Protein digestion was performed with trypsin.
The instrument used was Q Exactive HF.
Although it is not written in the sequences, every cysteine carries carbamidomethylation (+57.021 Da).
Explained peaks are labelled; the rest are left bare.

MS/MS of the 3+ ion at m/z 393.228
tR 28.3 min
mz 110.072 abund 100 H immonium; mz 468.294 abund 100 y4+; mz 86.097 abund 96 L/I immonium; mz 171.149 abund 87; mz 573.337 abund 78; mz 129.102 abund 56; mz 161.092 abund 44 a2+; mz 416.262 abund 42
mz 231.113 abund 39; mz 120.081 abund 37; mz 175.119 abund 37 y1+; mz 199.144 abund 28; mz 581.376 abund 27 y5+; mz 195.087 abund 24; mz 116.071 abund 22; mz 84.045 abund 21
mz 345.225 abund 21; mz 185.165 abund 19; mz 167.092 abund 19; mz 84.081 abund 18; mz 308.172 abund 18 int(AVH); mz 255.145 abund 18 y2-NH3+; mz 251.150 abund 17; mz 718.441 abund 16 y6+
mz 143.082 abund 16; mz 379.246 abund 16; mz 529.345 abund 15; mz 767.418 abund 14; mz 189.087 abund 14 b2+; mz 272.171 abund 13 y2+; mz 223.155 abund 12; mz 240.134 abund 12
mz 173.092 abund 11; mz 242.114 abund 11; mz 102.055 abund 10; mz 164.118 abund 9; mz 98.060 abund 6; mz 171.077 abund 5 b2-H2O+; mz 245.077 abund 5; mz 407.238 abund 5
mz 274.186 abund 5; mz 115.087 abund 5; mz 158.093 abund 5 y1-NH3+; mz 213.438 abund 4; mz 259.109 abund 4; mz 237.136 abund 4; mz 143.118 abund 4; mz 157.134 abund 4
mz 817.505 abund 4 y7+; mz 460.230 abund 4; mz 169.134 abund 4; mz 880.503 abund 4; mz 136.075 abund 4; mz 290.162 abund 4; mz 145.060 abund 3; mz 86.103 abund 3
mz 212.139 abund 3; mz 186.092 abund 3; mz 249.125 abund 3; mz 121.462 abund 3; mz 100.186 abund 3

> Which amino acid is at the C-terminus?
Arginine, i.e. R.

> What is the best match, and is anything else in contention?
TSTAVHLPVPR 99%

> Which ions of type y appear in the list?
y1, y2, y4, y5, y6 and y7.